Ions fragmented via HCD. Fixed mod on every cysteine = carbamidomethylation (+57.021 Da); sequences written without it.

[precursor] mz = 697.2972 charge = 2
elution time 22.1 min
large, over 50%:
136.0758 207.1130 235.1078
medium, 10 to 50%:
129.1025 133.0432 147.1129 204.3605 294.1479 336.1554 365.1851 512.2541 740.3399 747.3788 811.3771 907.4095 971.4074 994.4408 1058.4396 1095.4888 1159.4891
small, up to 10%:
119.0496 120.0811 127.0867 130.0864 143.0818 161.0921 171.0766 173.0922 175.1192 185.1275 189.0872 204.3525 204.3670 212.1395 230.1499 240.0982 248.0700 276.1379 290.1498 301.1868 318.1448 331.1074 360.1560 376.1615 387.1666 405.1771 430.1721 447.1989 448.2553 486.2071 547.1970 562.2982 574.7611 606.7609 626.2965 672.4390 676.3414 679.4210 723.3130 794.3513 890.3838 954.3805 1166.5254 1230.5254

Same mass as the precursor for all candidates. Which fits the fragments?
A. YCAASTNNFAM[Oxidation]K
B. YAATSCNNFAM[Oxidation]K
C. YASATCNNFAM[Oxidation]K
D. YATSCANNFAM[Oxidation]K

The answer is D. Ion types: b and y; matched: 7 for A, 9 for B, 9 for C and 14 for D.

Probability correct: 0.99
Peak assignments: 120.08 immonium F | 129.10 y1-18 | 130.09 y1-17 | 133.04 immonium C(cam) | 136.08 immonium Y | 147.11 y1 | 161.09 int TS-28 | 171.08 int TS-18 | 173.09 int AT | 189.09 int TS | 207.11 a2 | 230.15 y2-64 | 235.11 b2 | 248.07 int SC | 276.14 y2-18 | 294.15 y2 | 301.19 y3-64 | 318.14 b3-18 | 336.16 b3 | 365.19 y3 | 376.16 int NNF | 405.18 b4-18 | 447.20 int ANNF | 448.26 y4-64 | 486.21 y8(2+) | 512.25 y4 | 562.30 y5-64 | 606.76 y11-18(2+) | 626.30 y5 | 676.34 y6-64 | 723.31 y6-17 | 740.34 y6 | 747.38 y7-64 | 794.35 y7-17 | 811.38 y7 | 907.41 y8-64 | 954.38 y8-17 | 971.41 y8 | 994.44 y9-64 | 1058.44 y9 | 1095.49 y10-64 | 1159.49 y10 | 1166.53 y11-64 | 1230.53 y11